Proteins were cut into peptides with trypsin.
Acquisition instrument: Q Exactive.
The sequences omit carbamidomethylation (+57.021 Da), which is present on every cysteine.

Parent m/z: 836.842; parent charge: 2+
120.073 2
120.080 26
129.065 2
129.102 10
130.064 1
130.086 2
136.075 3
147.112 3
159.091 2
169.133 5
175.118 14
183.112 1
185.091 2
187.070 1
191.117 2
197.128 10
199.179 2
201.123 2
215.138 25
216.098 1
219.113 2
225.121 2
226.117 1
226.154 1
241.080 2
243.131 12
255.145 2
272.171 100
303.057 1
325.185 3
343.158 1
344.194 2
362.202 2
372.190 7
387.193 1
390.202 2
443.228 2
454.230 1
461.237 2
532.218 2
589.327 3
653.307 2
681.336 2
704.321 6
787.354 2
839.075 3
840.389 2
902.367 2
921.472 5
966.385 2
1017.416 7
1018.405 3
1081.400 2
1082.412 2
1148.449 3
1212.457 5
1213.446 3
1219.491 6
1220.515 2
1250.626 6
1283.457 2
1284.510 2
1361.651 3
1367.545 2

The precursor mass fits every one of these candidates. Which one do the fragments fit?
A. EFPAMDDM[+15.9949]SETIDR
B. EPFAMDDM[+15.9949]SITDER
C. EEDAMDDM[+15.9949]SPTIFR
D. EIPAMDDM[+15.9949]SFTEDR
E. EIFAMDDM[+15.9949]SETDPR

Option E: EIFAMDDM[+15.9949]SETDPR. Matched fragment ions of the b and y series: 1 for A, 1 for B, 1 for C, 2 for D and 10 for E.

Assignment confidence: 0.98
Assigned peaks: 120.080 is F immonium; 175.118 is y1+; 191.117 is internal FA-CO; 215.138 is a2+; 219.113 is internal FA; 225.121 is b2-H2O+; 243.131 is b2+; 255.145 is y2-NH3+; 272.171 is y2+; 362.202 is a3+; 372.190 is b3-H2O+; 387.193 is y3+; 390.202 is b3+; 443.228 is b4-H2O+; 461.237 is b4+; 704.321 is y6+; 787.354 is y7-CH4SO+; 966.385 is y8+; 1081.400 is y9+; 1082.412 is y9+ isotope; 1148.449 is y10-CH4SO+; 1212.457 is y10+; 1219.491 is y11-CH4SO+